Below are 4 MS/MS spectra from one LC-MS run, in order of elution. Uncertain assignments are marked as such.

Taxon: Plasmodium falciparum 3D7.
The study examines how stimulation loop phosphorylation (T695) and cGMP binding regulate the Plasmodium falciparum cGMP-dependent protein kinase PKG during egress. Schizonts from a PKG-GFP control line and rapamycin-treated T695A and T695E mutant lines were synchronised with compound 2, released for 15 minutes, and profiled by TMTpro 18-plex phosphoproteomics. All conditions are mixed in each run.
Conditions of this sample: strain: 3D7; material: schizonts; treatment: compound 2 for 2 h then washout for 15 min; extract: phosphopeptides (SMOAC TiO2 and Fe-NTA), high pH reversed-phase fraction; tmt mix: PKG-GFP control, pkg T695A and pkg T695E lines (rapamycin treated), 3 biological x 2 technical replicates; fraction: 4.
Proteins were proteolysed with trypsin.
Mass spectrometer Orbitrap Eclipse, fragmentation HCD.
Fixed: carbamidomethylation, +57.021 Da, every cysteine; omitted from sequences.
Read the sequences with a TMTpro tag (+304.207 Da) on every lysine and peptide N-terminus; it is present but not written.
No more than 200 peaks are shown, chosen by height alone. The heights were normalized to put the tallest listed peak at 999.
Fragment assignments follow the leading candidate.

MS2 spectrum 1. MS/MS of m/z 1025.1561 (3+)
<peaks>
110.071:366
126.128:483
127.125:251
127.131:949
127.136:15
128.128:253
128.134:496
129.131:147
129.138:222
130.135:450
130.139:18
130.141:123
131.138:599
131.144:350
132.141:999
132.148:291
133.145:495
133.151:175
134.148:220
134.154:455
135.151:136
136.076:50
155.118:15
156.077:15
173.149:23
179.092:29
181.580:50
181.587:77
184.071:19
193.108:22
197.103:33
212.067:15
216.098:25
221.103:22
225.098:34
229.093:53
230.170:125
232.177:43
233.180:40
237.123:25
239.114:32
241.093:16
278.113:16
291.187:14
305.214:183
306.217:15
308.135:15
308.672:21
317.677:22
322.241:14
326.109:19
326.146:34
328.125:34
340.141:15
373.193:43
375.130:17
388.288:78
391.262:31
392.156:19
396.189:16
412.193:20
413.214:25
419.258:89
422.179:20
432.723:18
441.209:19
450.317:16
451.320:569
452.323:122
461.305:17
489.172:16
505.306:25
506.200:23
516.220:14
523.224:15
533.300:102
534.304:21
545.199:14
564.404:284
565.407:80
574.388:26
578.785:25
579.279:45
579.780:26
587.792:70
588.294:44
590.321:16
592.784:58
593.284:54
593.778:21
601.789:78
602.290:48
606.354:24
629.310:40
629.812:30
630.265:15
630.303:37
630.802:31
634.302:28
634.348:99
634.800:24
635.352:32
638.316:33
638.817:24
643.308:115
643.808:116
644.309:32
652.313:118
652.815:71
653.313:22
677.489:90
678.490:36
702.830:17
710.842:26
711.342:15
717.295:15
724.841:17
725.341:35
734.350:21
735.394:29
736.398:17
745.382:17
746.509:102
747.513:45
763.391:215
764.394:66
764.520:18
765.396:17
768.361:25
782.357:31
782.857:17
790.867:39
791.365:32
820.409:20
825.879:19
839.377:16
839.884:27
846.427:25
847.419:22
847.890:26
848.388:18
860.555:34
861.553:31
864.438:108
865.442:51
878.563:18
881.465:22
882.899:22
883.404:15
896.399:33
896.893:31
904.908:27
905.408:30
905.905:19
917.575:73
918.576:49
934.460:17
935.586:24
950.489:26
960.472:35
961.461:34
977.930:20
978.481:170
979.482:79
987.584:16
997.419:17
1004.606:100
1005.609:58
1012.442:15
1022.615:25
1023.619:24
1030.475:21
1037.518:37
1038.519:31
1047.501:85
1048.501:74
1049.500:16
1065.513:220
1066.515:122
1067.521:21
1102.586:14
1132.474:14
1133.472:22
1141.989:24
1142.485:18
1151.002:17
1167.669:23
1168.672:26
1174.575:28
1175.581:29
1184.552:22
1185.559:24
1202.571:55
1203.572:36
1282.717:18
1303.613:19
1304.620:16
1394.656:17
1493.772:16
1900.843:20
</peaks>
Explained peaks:
y1: 451.320
y2: 564.404
y3: 677.489
y7: 1102.586
b1: 419.258
b2: 533.300
b3: 634.348
b4: 763.391
b5: 864.438
b6: 978.481
b7: 1065.513
b8: 1202.571
b8²⁺: 601.789
b9: 1303.613
b9²⁺: 652.313
b11²⁺: 790.867
b12²⁺: 847.890
b13²⁺: 904.908
y4-H3PO4: 746.509
y5-H3PO4: 860.555
y6-H3PO4: 917.575
y7-H3PO4: 1004.606
y8-H3PO4: 1167.669
b4-H2O: 745.382
b5-H2O: 846.427
b5-NH3: 847.419
b6-H2O: 960.472
b6-NH3: 961.461
b7-H2O: 1047.501
b8-H2O: 1184.552
b8-H2O²⁺: 592.784
b9-H2O²⁺: 643.308
b10-H2O²⁺: 724.841
b11-NH3²⁺: 782.357
b12-NH3²⁺: 839.377
b13-NH3²⁺: 896.399
b14-NH3²⁺: 977.930
a1: 391.262
a2: 505.306
a3: 606.354
a4: 735.394
a6: 950.489
a7: 1037.518
a8: 1174.575
internal SH-CO: 197.103
internal NT: 216.098
internal HT-H2O: 221.103
internal SH: 225.098
internal NN: 229.093
internal HT: 239.114
internal YN: 278.113
internal SHT-H2O: 308.135
internal SHT: 326.146
internal YNN: 392.156
internal YNNN: 506.200
internal HTYN: 516.220
H immonium: 110.071
Y immonium: 136.076
tag ion: 305.214
tag reporter: 126.128
tag reporter: 127.125
tag reporter: 127.131
tag reporter: 127.136
tag reporter: 128.128
tag reporter: 128.134
tag reporter: 129.131
tag reporter: 129.138
tag reporter: 130.135
tag reporter: 130.139
tag reporter: 130.141
tag reporter: 131.138
tag reporter: 131.144
tag reporter: 132.141
tag reporter: 132.148
tag reporter: 133.145
tag reporter: 133.151
tag reporter: 134.148
tag reporter: 134.154
tag reporter: 135.151
tag ion isotope: 306.217
y1 isotope: 452.323
b2 isotope: 534.304
y2 isotope: 565.407
b8-H2O²⁺ isotope: 593.284
b8²⁺ isotope: 602.290
b3 isotope: 635.352
b9-H2O²⁺ isotope: 643.808
b9-H2O²⁺ 2nd isotope: 644.309
b9²⁺ isotope: 652.815
b9²⁺ 2nd isotope: 653.313
y3 isotope: 678.490
a4 isotope: 736.398
y4-H3PO4 isotope: 747.513
b4 isotope: 764.394
b4 2nd isotope: 765.396
b11-NH3²⁺ isotope: 782.857
b11²⁺ isotope: 791.365
b12-NH3²⁺ isotope: 839.884
b12²⁺ isotope: 848.388
y5-H3PO4 isotope: 861.553
b5 isotope: 865.442
b13-NH3²⁺ isotope: 896.893
b13²⁺ isotope: 905.408
b13²⁺ 2nd isotope: 905.905
y6-H3PO4 isotope: 918.576
b6 isotope: 979.482
y7-H3PO4 isotope: 1005.609
a7 isotope: 1038.519
b7-H2O isotope: 1048.501
b7-H2O 2nd isotope: 1049.500
b7 isotope: 1066.515
b7 2nd isotope: 1067.521
y8-H3PO4 isotope: 1168.672
a8 isotope: 1175.581
b8-H2O isotope: 1185.559
b8 isotope: 1203.572
b9 isotope: 1304.620
Interpretation: NNTETNSHTYNNNYSGNS(+79.97)IIK (95%)
Formula: C114[13C]14H200N33[15N]4O48P; Monoisotopic mass: 3072.4435 Da; Error: +1.0 ppm; Intensity explained: 86%; Bond coverage: 16 of 20; Precursor neutral mass: 3072.446 Da

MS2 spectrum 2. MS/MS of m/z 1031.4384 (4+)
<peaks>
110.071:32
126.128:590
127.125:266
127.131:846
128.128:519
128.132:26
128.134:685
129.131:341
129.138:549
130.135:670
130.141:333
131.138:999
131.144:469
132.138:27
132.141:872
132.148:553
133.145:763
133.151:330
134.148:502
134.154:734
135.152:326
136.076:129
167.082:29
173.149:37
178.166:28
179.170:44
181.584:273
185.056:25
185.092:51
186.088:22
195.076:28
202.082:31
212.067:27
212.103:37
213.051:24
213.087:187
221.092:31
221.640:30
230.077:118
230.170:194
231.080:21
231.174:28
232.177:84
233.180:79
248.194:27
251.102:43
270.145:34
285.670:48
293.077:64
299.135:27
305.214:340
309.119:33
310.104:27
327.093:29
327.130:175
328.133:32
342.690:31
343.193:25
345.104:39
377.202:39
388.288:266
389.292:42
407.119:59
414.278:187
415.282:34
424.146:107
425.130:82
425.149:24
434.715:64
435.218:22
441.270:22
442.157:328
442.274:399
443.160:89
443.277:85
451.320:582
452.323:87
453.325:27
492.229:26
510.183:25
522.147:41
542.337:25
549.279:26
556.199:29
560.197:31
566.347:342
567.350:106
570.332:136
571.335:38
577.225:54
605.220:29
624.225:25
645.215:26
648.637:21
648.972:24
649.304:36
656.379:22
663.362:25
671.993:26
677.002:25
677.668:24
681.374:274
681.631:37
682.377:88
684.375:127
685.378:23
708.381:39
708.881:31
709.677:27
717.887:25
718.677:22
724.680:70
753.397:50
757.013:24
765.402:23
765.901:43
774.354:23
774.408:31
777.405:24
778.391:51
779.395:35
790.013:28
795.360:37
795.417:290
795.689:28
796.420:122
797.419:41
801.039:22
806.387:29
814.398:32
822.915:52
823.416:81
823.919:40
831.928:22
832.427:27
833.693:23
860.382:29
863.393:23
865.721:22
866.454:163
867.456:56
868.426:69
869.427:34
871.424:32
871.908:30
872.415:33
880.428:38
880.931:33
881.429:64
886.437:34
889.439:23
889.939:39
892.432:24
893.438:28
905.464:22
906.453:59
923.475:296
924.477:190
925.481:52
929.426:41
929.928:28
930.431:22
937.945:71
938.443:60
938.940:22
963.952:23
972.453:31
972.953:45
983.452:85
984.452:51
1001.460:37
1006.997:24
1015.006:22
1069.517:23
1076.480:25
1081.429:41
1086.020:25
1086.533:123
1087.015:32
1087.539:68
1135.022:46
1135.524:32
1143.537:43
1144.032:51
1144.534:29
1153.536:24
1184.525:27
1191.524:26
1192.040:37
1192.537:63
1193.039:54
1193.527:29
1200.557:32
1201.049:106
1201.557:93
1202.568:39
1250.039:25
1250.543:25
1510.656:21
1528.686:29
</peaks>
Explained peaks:
y1: 451.320
y2: 566.347
y3: 681.374
y4: 795.417
y5: 866.454
y6: 923.475
y7: 1086.533
b1: 442.274
b1²⁺: 221.640
b2: 570.332
b2²⁺: 285.670
b3: 684.375
b3²⁺: 342.690
b6: 1081.429
b8²⁺: 814.398
b9²⁺: 871.908
y3-H2O: 663.362
y4-H2O: 777.405
y4-NH3: 778.391
y6-H2O: 905.464
y6-NH3: 906.453
y7-NH3: 1069.517
y9-H2O²⁺: 649.304
y11-NH3: 1510.656
b4-H3PO4: 753.397
b4-H3PO4²⁺: 377.202
b5-H3PO4: 868.426
b5-H3PO4²⁺: 434.715
b6-H3PO4: 983.452
b6-H3PO4²⁺: 492.229
b7-H3PO4²⁺: 708.381
b8-H3PO4²⁺: 765.402
b9-H3PO4²⁺: 822.915
b9-NH3²⁺: 863.393
b10-H3PO4²⁺: 880.428
b11-H3PO4²⁺: 937.945
a1: 414.278
a2: 542.337
a3: 656.379
internal PD-CO: 185.092
internal AN: 186.088
internal ND-CO: 202.082
internal NP: 212.103
internal PD: 213.087
internal YG: 221.092
internal ND: 230.077
internal DNP: 327.130
internal NDD: 345.104
internal DNPD: 442.157
internal PDNDY: 605.220
H immonium: 110.071
Y immonium: 136.076
tag ion: 305.214
tag reporter: 126.128
tag reporter: 127.125
tag reporter: 127.131
tag reporter: 128.128
tag reporter: 128.132
tag reporter: 128.134
tag reporter: 129.131
tag reporter: 129.138
tag reporter: 130.135
tag reporter: 130.141
tag reporter: 131.138
tag reporter: 131.144
tag reporter: 132.138
tag reporter: 132.141
tag reporter: 132.148
tag reporter: 133.145
tag reporter: 133.151
tag reporter: 134.148
tag reporter: 134.154
tag reporter: 135.152
internal ND isotope: 231.080
internal DNP isotope: 328.133
b3²⁺ isotope: 343.193
a1 isotope: 415.282
b5-H3PO4²⁺ isotope: 435.218
internal DNPD isotope: 443.160
b1 isotope: 443.277
y1 isotope: 452.323
y1 2nd isotope: 453.325
y2 isotope: 567.350
b2 isotope: 571.335
y3 isotope: 682.377
b3 isotope: 685.378
b7-H3PO4²⁺ isotope: 708.881
y4-NH3 isotope: 779.395
y4 isotope: 796.420
y4 2nd isotope: 797.419
b9-H3PO4²⁺ isotope: 823.416
b9-H3PO4²⁺ 2nd isotope: 823.919
y5 isotope: 867.456
b5-H3PO4 isotope: 869.427
b9²⁺ isotope: 872.415
b10-H3PO4²⁺ isotope: 880.931
b10-H3PO4²⁺ 2nd isotope: 881.429
y6 isotope: 924.477
y6 2nd isotope: 925.481
b11-H3PO4²⁺ isotope: 938.443
b11-H3PO4²⁺ 2nd isotope: 938.940
b6-H3PO4 isotope: 984.452
y7 isotope: 1087.539
Interpretation: HQNS(+79.97)DDKNDDDS(+79.97)LNDNPDNDYGANDDK (99%)
Formula: C142[13C]21H249N41[15N]6O73P2; Monoisotopic mass: 4121.7219 Da; Error: +0.6 ppm; Intensity explained: 81%; Bond coverage: 13 of 26; Precursor neutral mass: 4121.724 Da

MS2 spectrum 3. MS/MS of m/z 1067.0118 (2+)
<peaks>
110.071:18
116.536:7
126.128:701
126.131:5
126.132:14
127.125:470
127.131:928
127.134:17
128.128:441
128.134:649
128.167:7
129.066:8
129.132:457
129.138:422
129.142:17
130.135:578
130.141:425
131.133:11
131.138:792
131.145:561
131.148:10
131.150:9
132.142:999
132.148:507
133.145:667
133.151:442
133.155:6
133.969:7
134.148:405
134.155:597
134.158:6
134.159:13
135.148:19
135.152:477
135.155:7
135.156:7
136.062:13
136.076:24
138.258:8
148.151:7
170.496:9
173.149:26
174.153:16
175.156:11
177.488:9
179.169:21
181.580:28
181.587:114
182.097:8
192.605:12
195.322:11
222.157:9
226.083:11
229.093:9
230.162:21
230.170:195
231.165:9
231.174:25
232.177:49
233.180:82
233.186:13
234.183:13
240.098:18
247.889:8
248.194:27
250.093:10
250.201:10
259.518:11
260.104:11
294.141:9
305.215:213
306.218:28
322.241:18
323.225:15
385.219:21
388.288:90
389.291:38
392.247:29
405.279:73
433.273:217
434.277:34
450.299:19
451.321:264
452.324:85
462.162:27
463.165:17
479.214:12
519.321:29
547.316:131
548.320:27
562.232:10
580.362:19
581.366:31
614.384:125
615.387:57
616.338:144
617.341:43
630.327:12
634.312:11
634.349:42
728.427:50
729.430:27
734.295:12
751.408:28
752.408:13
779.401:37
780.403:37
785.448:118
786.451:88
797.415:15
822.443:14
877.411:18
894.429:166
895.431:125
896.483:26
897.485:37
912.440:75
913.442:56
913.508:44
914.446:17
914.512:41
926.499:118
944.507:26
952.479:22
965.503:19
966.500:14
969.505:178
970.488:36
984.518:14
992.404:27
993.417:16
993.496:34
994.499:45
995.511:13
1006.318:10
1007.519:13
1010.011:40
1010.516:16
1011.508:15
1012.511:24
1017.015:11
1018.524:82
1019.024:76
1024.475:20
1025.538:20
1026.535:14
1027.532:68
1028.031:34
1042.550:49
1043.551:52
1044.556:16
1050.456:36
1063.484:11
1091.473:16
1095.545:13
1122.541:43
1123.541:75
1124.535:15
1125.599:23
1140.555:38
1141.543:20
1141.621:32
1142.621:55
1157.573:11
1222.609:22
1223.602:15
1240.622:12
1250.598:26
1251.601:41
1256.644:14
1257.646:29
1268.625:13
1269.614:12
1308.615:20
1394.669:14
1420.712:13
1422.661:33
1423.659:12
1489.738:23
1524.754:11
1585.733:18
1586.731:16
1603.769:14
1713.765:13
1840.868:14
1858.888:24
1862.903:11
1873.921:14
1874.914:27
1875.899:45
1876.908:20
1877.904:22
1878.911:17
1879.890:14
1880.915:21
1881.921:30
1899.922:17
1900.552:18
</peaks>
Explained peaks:
y1: 451.321
y2: 614.384
y3: 728.427
y4: 785.448
y5: 913.508
y6: 1042.550
y7: 1141.621
y8: 1256.644
b1: 433.273
b2: 547.316
b5: 992.404
b6: 1091.473
y5-NH3: 896.483
b3-H3PO4: 616.338
b4-H3PO4: 779.401
b5-H3PO4: 894.429
b6-H3PO4: 993.496
b7-H3PO4: 1122.541
b8-H3PO4: 1250.598
a1: 405.279
a2: 519.321
a6: 1063.484
Y immonium: 136.076
tag ion: 305.215
tag reporter: 126.128
tag reporter: 126.131
tag reporter: 126.132
tag reporter: 127.125
tag reporter: 127.131
tag reporter: 127.134
tag reporter: 128.128
tag reporter: 128.134
tag reporter: 129.132
tag reporter: 129.138
tag reporter: 129.142
tag reporter: 130.135
tag reporter: 130.141
tag reporter: 131.133
tag reporter: 131.138
tag reporter: 131.145
tag reporter: 131.148
tag reporter: 131.150
tag reporter: 132.142
tag reporter: 132.148
tag reporter: 133.145
tag reporter: 133.151
tag reporter: 133.155
tag reporter: 134.148
tag reporter: 134.155
tag reporter: 134.158
tag reporter: 134.159
tag reporter: 135.148
tag reporter: 135.152
tag reporter: 135.155
tag reporter: 135.156
tag ion isotope: 306.218
b1 isotope: 434.277
y1 isotope: 452.324
b2 isotope: 548.320
y2 isotope: 615.387
b3-H3PO4 isotope: 617.341
y3 isotope: 729.430
b4-H3PO4 isotope: 780.403
y4 isotope: 786.451
b5-H3PO4 isotope: 895.431
y5 isotope: 914.512
y6 isotope: 1043.551
y6 2nd isotope: 1044.556
Interpretation: QNS(+79.97)YDVEQGNYK (99%)
Formula: C77[13C]14H140N19[15N]4O33P; Monoisotopic mass: 2132.0073 Da; Error: +0.8 ppm; Intensity explained: 79%; Bond coverage: 10 of 11; Precursor neutral mass: 2132.009 Da

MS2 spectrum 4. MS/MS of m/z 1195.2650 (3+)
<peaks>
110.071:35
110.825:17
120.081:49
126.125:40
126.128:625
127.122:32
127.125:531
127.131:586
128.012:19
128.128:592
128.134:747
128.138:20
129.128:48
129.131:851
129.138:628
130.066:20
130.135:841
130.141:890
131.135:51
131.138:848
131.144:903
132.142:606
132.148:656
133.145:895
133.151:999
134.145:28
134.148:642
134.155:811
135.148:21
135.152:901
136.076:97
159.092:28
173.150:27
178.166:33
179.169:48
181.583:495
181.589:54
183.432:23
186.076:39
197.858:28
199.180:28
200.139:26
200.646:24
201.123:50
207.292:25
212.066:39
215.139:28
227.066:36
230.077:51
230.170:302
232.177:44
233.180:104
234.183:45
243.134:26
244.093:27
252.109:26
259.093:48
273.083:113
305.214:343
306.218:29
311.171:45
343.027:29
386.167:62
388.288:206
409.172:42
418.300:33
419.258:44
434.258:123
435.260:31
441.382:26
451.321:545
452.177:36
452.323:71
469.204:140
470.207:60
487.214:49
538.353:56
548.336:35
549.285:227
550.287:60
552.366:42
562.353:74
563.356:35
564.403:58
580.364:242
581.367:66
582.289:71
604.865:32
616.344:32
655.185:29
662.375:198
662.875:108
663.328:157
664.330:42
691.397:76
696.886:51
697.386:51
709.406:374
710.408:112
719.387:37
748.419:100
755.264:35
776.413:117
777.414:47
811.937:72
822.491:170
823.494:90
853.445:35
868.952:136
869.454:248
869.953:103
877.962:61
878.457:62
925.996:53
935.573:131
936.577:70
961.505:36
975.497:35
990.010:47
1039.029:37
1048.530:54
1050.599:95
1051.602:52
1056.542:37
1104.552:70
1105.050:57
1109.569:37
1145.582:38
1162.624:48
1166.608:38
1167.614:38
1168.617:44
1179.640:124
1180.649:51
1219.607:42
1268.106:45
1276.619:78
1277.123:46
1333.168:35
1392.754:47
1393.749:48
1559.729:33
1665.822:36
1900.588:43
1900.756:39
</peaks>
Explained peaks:
y1: 451.321
y2: 580.364
y3: 709.406
y4: 822.491
y5: 935.573
y6: 1050.599
y7: 1179.640
y9: 1392.754
y9²⁺: 696.886
b1: 434.258
b2: 549.285
b3: 663.328
b4: 776.413
b5²⁺: 604.865
b6²⁺: 662.375
y2-H2O: 562.353
y3-H2O: 691.397
b7-NH3: 1393.749
b10-H3PO4²⁺: 868.952
b12-H3PO4²⁺: 990.010
b14-H3PO4²⁺: 1104.552
a4: 748.419
internal IE-CO: 215.139
internal DN: 230.077
internal IE: 243.134
internal QD: 244.093
internal EE: 259.093
internal KD: 548.336
tag ion: 305.214
tag reporter: 126.125
tag reporter: 126.128
tag reporter: 127.122
tag reporter: 127.125
tag reporter: 127.131
tag reporter: 128.128
tag reporter: 128.134
tag reporter: 128.138
tag reporter: 129.128
tag reporter: 129.131
tag reporter: 129.138
tag reporter: 130.135
tag reporter: 130.141
tag reporter: 131.135
tag reporter: 131.138
tag reporter: 131.144
tag reporter: 132.142
tag reporter: 132.148
tag reporter: 133.145
tag reporter: 133.151
tag reporter: 134.145
tag reporter: 134.148
tag reporter: 134.155
tag reporter: 135.148
tag reporter: 135.152
tag ion isotope: 306.218
b1 isotope: 435.260
y1 isotope: 452.323
b2 isotope: 550.287
y2-H2O isotope: 563.356
y2 isotope: 581.367
b6²⁺ isotope: 662.875
b3 isotope: 664.330
y9²⁺ isotope: 697.386
y3 isotope: 710.408
b4 isotope: 777.414
y4 isotope: 823.494
b10-H3PO4²⁺ isotope: 869.454
b10-H3PO4²⁺ 2nd isotope: 869.953
y5 isotope: 936.577
y6 isotope: 1051.602
b14-H3PO4²⁺ isotope: 1105.050
y7 isotope: 1180.649
Interpretation: EDNIKDST(+79.97)QDIEDNVEDLIEEK (60%); else EDNIKDS(+79.97)TQDIEDNVEDLIEEK (40%)
Precursor neutral mass: 3582.773 Da